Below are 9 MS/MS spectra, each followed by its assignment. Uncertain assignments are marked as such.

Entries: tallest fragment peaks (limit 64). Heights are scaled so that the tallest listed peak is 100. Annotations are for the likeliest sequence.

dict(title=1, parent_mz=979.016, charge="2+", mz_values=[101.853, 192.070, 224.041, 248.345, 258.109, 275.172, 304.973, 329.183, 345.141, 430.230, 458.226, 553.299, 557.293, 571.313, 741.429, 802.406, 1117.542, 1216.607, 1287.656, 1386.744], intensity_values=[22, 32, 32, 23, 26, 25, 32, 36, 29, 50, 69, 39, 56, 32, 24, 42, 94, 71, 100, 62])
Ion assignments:
275.172 y2 +QK
802.406 y7
1117.542 y10 +TDV
1216.607 y11 +V
1287.656 y12 +A
1386.744 y13 +V
329.183 b4
458.226 b5 +E
571.313 b6 +I
741.429 b8 +VA
553.299 b6-H2O
430.230 a5
258.109 internal-GAE
345.141 internal-SGAE
First choice: LSGAEIVAVTDVNQE[Methyl]AAQK
Confidence: 35%
Also possible: -
Neutral mass: 1956.017 Da

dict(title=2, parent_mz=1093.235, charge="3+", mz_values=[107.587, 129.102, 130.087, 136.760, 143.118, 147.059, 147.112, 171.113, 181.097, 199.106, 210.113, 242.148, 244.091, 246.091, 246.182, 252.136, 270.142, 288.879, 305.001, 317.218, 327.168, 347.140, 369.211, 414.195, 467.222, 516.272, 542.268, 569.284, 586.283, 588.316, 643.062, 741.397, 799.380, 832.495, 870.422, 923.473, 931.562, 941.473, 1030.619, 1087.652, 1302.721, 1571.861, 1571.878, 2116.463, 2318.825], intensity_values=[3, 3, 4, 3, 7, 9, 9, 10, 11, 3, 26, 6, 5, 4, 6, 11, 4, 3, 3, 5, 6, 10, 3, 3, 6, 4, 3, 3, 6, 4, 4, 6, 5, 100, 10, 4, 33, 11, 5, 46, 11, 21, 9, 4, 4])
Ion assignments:
147.112 y1 +K
246.182 y2 +V
317.218 y3 +A
832.495 y8
931.562 y9 +V
1030.619 y10 +V
1087.652 y11 +G
1302.721 y14 +GSA
1571.878 y17 +PTA
171.113 b2 +AV
242.148 b3 +A
586.283 b6 +TNE
799.380 b8 +VN
870.422 b9 +A
941.473 b10 +A
129.102 y1-H2O
130.087 y1-NH3
923.473 b10-H2O
143.118 a2
181.097 internal-TP-H2O
199.106 internal-TP
244.091 internal-NE
246.091 internal-C[+71.0371]A
252.136 internal-ATP-H2O
270.142 internal-ATP
327.168 internal-PTAG
347.140 internal-C[+71.0371]AT
369.211 internal-PGTL
414.195 internal-EVNA
First choice: AVATNEVNAAM[+15.9949]GTIC[+71.0371]ATPTAGSAGVVPGTLFAVK isolated at M+1
Confidence: 90%
Also possible: -
Neutral mass: 3276.683 Da (M+1 peak)

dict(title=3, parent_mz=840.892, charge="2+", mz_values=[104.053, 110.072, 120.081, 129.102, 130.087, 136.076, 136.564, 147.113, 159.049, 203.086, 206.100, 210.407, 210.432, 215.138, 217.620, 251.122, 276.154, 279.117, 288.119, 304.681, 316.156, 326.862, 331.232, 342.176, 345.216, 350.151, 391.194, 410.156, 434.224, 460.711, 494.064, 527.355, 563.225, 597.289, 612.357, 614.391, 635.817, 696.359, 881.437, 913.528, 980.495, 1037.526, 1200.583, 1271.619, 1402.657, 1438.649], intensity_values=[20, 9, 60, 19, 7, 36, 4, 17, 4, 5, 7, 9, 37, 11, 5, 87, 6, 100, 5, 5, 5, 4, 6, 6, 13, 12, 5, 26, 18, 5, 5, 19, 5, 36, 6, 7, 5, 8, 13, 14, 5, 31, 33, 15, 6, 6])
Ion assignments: no ion series assigned
First choice: unassigned
Neutral mass: 1679.769 Da

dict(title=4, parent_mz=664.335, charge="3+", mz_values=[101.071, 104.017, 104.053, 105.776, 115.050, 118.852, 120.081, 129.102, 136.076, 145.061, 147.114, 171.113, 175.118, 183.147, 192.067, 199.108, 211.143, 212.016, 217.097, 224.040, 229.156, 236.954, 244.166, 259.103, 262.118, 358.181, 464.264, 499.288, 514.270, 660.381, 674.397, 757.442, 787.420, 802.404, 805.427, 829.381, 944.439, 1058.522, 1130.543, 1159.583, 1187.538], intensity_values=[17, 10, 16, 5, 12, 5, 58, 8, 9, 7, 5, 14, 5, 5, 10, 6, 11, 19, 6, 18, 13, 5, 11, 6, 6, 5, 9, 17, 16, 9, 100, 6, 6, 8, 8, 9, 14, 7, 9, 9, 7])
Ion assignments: no ion series assigned
First choice: no reliable match
Neutral mass: 1989.983 Da

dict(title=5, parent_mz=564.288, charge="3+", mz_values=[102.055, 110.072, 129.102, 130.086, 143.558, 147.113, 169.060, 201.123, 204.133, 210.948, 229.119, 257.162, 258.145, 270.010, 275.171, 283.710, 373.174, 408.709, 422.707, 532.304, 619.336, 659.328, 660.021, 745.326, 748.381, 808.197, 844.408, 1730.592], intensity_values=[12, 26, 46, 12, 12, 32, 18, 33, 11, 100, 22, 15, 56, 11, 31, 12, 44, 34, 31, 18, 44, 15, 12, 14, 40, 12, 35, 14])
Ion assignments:
147.113 y1 +K
275.171 y2 +Q
532.304 y5 +GTV
619.336 y6 +S
748.381 y7 +E
745.326 b7
373.174 b7++
844.408 b8 +V
422.707 b8++
129.102 y1-H2O
130.086 y1-NH3
257.162 y2-H2O
258.145 y2-NH3
169.060 b2-NH3
201.123 internal-TV
229.119 internal-VE
102.055 Imm-E
110.072 Imm-H
First choice: GQHVHEGVVESGTVQK
Confidence: 90%
Also possible: -
Calculated mass: 1689.8434 Da
Intensity explained: 70%
Neutral mass: 1689.842 Da
Cleavage: one end was not made by the enzyme

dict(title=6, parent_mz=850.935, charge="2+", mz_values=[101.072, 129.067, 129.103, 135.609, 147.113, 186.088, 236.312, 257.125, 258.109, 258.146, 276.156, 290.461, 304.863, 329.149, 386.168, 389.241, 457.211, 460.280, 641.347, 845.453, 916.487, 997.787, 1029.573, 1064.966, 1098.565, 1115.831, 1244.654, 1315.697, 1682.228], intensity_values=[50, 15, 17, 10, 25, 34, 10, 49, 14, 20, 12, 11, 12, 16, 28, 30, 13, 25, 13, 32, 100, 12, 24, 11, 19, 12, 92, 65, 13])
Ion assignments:
147.113 y1 +K
276.156 y2 +E
389.241 y3 +L
460.280 y4 +A
845.453 y7 +THF
916.487 y8 +A
1029.573 y9 +I
1244.654 y11 +SQ
1315.697 y12 +A
129.067 b2 +AG
257.125 b3 +Q
386.168 b4 +E
457.211 b5 +A
129.103 y1-H2O
258.146 y2-H2O
101.072 a2
186.088 internal-GQ
258.109 internal-QE
329.149 internal-QEA
First choice: AGQEASQIATHFALEK
Confidence: 99%
Also possible: -
Calculated mass: 1699.8529 Da
Intensity explained: 84%
Neutral mass: 1699.855 Da
Cleavage: one end was not made by the enzyme

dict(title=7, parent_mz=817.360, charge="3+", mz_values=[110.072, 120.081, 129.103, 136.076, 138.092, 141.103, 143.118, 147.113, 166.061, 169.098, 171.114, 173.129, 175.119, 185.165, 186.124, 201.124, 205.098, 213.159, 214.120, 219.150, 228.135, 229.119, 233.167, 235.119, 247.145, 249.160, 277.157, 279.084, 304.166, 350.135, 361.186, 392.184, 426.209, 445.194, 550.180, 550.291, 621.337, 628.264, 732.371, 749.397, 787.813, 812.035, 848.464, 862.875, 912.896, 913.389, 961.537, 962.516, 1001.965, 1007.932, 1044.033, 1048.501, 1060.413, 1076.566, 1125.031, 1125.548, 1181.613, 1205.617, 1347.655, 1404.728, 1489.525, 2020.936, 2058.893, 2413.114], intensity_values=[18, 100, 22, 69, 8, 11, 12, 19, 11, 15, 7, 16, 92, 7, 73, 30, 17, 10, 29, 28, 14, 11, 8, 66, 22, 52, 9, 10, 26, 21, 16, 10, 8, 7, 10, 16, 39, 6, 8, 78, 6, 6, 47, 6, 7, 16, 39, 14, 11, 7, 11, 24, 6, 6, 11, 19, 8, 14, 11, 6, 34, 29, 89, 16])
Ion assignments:
175.119 y1 +R
304.166 y2 +E
550.291 y4 +FV
621.337 y5 +A
749.397 y6 +Q
848.464 y7 +V
961.537 y8 +L
1076.566 y9 +D
1205.617 y10 +E
912.896 y15++
2058.893 y17 +PH
277.157 b2 +IY
392.184 b3 +D
1489.525 b12
732.371 y6-NH3
249.160 a2
185.165 internal-LV-CO
201.124 internal-DL-CO
213.159 internal-LV
219.150 internal-FV-CO
228.135 internal-VQ
229.119 internal-DL
235.119 internal-PH
247.145 internal-FV
110.072 Imm-H
120.081 Imm-F
136.076 Imm-Y
First choice: IYDPHTYEGMEDLVQAFVER and a calcium ion in place of two protons (+37.947 Da), position not fixed by the fragments
Confidence: 90%
Also possible: -
Neutral mass: 2449.058 Da

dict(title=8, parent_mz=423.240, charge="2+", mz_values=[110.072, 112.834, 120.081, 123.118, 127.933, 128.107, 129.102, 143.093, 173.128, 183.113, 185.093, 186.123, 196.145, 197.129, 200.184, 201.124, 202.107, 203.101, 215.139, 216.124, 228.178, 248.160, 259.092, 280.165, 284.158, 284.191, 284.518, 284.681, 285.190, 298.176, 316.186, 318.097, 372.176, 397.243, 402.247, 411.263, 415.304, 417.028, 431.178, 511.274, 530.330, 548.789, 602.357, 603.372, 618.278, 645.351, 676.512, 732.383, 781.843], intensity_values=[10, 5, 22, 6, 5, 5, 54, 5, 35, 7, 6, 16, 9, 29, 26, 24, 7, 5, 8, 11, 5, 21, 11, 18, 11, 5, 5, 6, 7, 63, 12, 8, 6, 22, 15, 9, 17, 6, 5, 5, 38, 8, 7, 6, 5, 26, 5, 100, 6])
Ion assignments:
415.304 y3 +IIR[Methyl]
530.330 y4 +D
645.351 y5 +D
732.383 y6 +S
201.124 b2 +IS
431.178 b4 +DD
285.190 y2-NH3
183.113 b2-H2O
173.128 a2
First choice: ISDDIIR[Methyl]
Confidence: 85%
Also possible: -
Calculated mass: 844.4654 Da
Intensity explained: 34%
Neutral mass: 844.465 Da

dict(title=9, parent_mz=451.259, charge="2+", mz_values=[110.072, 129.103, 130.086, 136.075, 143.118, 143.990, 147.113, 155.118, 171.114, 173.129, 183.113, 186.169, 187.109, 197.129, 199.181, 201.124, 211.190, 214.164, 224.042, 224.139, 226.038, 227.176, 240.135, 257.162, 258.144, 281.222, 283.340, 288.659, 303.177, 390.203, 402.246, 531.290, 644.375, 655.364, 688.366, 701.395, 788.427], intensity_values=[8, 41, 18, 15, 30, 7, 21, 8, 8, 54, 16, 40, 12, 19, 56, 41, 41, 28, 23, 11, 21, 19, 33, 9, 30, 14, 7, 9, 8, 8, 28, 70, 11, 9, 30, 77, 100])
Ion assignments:
303.177 y2 +NR[Methyl]
402.246 y3 +V
531.290 y4 +E
644.375 y5 +I
701.395 y6 +G
788.427 y7 +S
201.124 b2 +LS
258.144 b3 +G
183.113 b2-H2O
240.135 b3-H2O
173.129 a2
143.118 internal-GI-CO
171.114 internal-GI
First choice: LSGIEVNR[Methyl]
Confidence: 85%
Also possible: -
Calculated mass: 900.5029 Da
Intensity explained: 52%
Neutral mass: 900.503 Da

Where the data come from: Sample origin: Bacillus subtilis subsp. subtilis str. 168. The study maps protein–protein interactions in Bacillus subtilis by combining in-cell crosslinking MS, co-fractionation MS and AlphaFold-Multimer structure prediction. In this co-fractionation dataset, lysates of cells crosslinked in vivo with DSSO and of untreated cells (three replicates each) were separated by size exclusion chromatography and fractions analysed by label-free LC-MS/MS to compare co-elution profiles. The protease here was trypsin. Instrument for these spectra: Q Exactive.